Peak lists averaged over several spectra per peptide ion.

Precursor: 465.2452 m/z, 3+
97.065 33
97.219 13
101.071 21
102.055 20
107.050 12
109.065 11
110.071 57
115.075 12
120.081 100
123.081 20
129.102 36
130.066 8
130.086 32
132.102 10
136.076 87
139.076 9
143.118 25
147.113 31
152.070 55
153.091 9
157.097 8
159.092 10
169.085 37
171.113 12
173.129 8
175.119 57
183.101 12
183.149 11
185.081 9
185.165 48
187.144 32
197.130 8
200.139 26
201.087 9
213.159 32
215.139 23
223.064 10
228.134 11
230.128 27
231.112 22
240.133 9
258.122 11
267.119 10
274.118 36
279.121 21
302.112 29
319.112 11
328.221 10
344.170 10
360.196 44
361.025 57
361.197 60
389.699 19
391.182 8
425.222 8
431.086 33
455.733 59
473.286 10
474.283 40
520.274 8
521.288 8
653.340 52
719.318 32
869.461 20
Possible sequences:
1. TLLYAIN[Deamidated]GGVDEK (fairly high)
Modified residues: deamidation on N7
Calculated monoisotopic mass: 1392.7137 Da
Backbone bonds with an ion: 5 of 12
From protein: PFL-like enzyme TdcE (tdcE, P42632)
Protein positions: 446-458
Organism: Escherichia coli
Residues whose order the peaks leave open: T1-L2, Y4-I6, N7-V10, D11-E12
Explained peaks:
147.113 y1
391.182 y3
719.318 y7
215.139 b2
328.221 b3
129.102 y1-H2O
130.086 y1-NH3
130.066 y2-NH3^2
197.130 b2-H2O
187.144 a2
102.055 Imm-E
136.076 Imm-Y

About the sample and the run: The sample material stems from Escherichia coli. Spectra were acquired by HCD fragmentation.